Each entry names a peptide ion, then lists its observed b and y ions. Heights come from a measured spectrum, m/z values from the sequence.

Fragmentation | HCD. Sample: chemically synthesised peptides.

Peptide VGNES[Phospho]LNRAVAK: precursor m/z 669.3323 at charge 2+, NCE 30
147.1128 60 y1
157.0972 9 b2
218.1499 100 y2
271.1401 20 b3
317.2183 16 y3
388.2554 12 y4
400.1827 8 b4
475.7082 10 b8^2+
511.2268 22 b9^2+
544.3566 9 y5
560.7610 9 b10^2+
591.2874 22 y10^2+
619.7981 82 y11^2+
658.3995 20 y6
771.4835 18 y7
938.4819 11 y8
950.4091 9 b8
1021.4462 18 b9
1120.5146 50 b10
1191.5518 29 b11

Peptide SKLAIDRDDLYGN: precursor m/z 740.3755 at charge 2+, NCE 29
133.0608 31 y1
190.0822 35 y2
216.1343 90 b2
329.2183 43 b3
353.1456 37 y3
400.2554 28 b4
466.2296 7 y4
507.7644 34 b9^2+
513.3395 10 b5
564.3064 30 b10^2+
628.3665 8 b6
645.8381 59 b11^2+
674.3488 29 b12^2+
696.8595 9 y12^2+
784.4676 4 b7
852.3846 19 y7
899.4945 10 b8
967.4116 43 y8
1014.5214 40 b9
1080.4956 41 y9
1127.6055 67 b10
1151.5327 100 y10
1264.6168 87 y11
1290.6688 23 b11
1347.6903 11 b12

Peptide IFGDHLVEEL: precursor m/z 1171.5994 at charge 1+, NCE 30
261.1598 2 b2
433.2082 3 b4
570.2671 86 b5
683.3511 100 b6
739.3985 10 y6
782.4196 61 b7
854.4254 2 y7
911.4622 42 b8
1040.5048 28 b9
1058.5153 7 y9

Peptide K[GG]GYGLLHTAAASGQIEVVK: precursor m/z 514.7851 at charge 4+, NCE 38
147.1128 100 y1
173.1284 13 y3^2+
246.1812 72 y2
300.1666 17 b2
345.2496 38 y3
442.2429 19 b7^2+
463.2299 27 b3
474.2922 83 y4
492.7667 39 b8^2+
528.2853 61 b9^2+
563.8038 78 b10^2+
587.3763 80 y5
599.3224 37 b11^2+
605.3317 12 y18^3+
633.3355 12 b5
642.8384 10 b12^2+
671.3491 9 b13^2+
715.4349 15 y6
735.3784 9 b14^2+
746.4196 27 b6
772.4564 20 y7
859.4883 14 y8
883.4785 10 b7
1055.5632 7 b9
1126.6003 9 b10

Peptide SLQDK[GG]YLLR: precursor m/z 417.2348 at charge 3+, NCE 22
175.1190 18 y1
201.1234 59 b2
201.1472 6 y3^2+
282.6788 9 y4^2+
288.2030 70 y2
329.1819 11 b3
343.6770 10 b5^2+
401.2871 100 y3
403.7478 20 y5^2+
425.2087 5 b6^2+
444.2089 10 b4
461.2613 31 y6^2+
481.7507 3 b7^2+
525.2905 60 y7^2+
564.3504 75 y4
581.8326 16 y8^2+
686.3468 11 b5
806.4883 3 y5
849.4101 11 b6
921.5153 4 y6
962.4942 2 b7

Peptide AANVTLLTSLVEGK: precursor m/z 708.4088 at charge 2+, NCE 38
143.0815 34 b2
147.1128 29 y1
204.1343 38 y2
257.1244 100 b3
333.1768 44 y3
356.1928 14 b4
432.2453 35 y4
457.2405 10 b5
480.2922 10 y9^2+
545.3293 17 y5
570.3246 6 b6
632.3614 30 y6
733.4091 39 y7
846.4931 35 y8
959.5771 25 y9
1060.6249 36 y10

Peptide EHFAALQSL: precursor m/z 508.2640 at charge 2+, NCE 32
110.0706 8 immonium H
132.1019 43 y1
219.1339 78 y2
267.1088 30 b2
278.6294 1 b5^2+
335.1714 7 b6^2+
347.1925 2 y3
414.1772 30 b3
485.2143 27 b4
556.2514 100 b5
669.3355 65 b6
797.3940 14 b7
884.4261 5 b8

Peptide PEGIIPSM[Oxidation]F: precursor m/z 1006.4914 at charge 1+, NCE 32
227.1026 13 b2
284.1241 30 b3
313.1216 23 y2
397.2082 78 b4
400.1537 19 y3
497.2065 100 y4
510.2922 25 b5
607.3450 3 b6
610.2905 14 y5

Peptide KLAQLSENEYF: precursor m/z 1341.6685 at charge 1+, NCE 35
166.0863 5 y1
242.1863 17 b2
313.2234 21 b3
329.1496 13 y2
441.2820 40 b4
554.3661 100 b5
641.3981 47 b6
770.4407 66 b7
884.4836 48 b8
901.3938 5 y7
1013.5262 71 b9
1029.4524 6 y8
1176.5895 38 b10

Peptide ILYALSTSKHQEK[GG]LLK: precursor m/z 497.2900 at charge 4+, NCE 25
147.1128 4 y1
227.1754 30 b2
260.1969 1 y2
390.2387 3 b3
442.5894 1 y10^3+
461.2758 5 b4
471.6001 4 y11^3+
509.2947 18 y12^3+
532.9738 11 y13^3+
569.3406 3 y8^2+
576.3210 2 b14^3+
587.3282 100 y14^3+
612.8566 12 y9^2+
625.0229 26 y15^3+
663.3804 20 y10^2+
706.8964 63 y11^2+
763.4385 80 y12^2+
798.9570 62 y13^2+
807.4359 3 b13^2+
880.4887 7 y14^2+